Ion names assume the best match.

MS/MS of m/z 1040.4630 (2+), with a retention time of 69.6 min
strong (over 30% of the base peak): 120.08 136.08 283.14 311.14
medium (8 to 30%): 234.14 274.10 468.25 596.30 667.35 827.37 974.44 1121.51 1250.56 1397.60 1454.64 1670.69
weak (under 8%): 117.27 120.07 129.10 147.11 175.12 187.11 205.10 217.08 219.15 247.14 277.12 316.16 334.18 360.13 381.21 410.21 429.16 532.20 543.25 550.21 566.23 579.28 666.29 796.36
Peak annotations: 147.11 y1 +K; 234.14 y2 +S; 381.21 y3 +F; 468.25 y4 +S; 596.30 y5 +Q; 667.35 y6 +A; 827.37 y7 +C(cam); 974.44 y8 +F; 1121.51 y9 +F; 1250.56 y10 +E; 1454.64 y12 +GF; 311.14 b2 +YF; 410.21 b3 +V; 129.10 y1-H2O; 579.28 y5-NH3; 283.14 a2; 187.11 internal VS; 205.10 internal GF; 217.08 internal SE; 219.15 internal FV-CO; 247.14 internal FV; 274.10 internal SEG; 277.12 internal FE; 316.16 internal FVS-H2O; 334.18 internal FVS; 360.13 internal C(cam)AQ; 120.08 imm F; 136.08 imm Y
Candidate peptides:
1) YFVSEGFEFFC(cam)AQSFSK (99%)
Modifications: carbamidomethylation on C11; Formula: C99H130N20O28S; Calculated monoisotopic mass: 2078.9084 Da; Error: +1.5 ppm; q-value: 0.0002; Protein: Aspartate aminotransferase, cytoplasmic (GOT1, P17174); Protein positions: 243-259; Species: Homo sapiens; Order not shown by the fragments: Y1-F2, S4-E5, G6-F7

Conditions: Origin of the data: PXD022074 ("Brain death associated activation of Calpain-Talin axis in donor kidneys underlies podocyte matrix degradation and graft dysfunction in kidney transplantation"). The sample derives from Homo sapiens. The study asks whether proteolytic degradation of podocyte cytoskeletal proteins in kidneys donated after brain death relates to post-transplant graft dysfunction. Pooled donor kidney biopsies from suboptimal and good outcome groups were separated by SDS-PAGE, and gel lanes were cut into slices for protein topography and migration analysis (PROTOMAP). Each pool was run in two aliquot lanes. Recorded for this sample: run type: fraction series; material: kidney cortex biopsy, pooled; fraction: gel slice 15. Proteins were cut into peptides with trypsin. These spectra were measured on Q Exactive HF.